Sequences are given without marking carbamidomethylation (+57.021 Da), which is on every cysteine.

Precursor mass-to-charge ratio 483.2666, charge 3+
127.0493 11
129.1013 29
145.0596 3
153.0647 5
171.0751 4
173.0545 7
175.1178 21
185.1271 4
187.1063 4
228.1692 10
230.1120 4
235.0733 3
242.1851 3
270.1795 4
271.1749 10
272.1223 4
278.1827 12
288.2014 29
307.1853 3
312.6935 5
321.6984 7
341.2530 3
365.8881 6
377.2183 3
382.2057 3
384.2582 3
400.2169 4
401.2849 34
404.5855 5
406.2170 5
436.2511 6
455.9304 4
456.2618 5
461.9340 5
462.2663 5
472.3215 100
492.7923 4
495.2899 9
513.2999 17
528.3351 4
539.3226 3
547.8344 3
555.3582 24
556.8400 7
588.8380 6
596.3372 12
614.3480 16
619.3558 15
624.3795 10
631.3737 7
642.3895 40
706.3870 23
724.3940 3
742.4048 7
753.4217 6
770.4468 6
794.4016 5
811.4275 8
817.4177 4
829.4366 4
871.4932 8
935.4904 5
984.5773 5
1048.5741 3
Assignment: GDVKLTQSM[+15.9949]AIIR
Match confidence: secure
PTMs: oxidation on M9
Formula: C61H110N18O20S
Calculated monoisotopic mass: 1446.7864 Da
Mass error: -5.8 ppm
Share of listed intensity explained: 76%
Bond coverage: 11 of 12
Source protein: Glutathione S-transferase class-mu 26 kDa isozyme (P08515)
Specificity: one end was not made by the enzyme
Peak identities:
472.3215 → y4
642.3895 → y6-CH4SO
401.2849 → y3
288.2014 → y2
555.3582 → y5-CH4SO
706.3870 → y6
175.1178 → y1
513.2999 → b5
614.3480 → b6
619.3558 → y5
596.3372 → b6-H2O
271.1749 → y2-NH3
228.1692 → internal VK
495.2899 → b5-H2O
871.4932 → y8-CH4SO
811.4275 → b8-H2O
742.4048 → b7
173.0545 → b2
556.8400 → y10-CH4SO^2
770.4468 → y7-CH4SO
588.8380 → y10^2
935.4904 → y8
984.5773 → y9-CH4SO
406.2170 → b8-H2O^2
462.2663 → parent-CH4SO^3 iso1
461.9340 → parent-CH4SO^3
400.2169 → b4
829.4366 → b8
230.1120 → internal TQ
185.1271 → internal AI
817.4177 → y7-NH3
272.1223 → b3
382.2057 → b4-H2O
724.3940 → b7-H2O
341.2530 → internal VKL
1048.5741 → y9
235.0733 → internal SM[+15.9949]
242.1851 → internal KL
384.2582 → y3-NH3
145.0596 → a2

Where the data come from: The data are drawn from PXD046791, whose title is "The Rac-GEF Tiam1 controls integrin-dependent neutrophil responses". Source organism: Mus musculus. Recorded for this sample: material: neutrophils; treatment: fMLP; bait GST-Rac1-G15A; extract: GST-Rac1-G15A pull-down, high-pH reversed-phase fractions. Proteolysis: trypsin. Acquisition details: instrument Orbitrap Fusion Lumos, fragmentation HCD.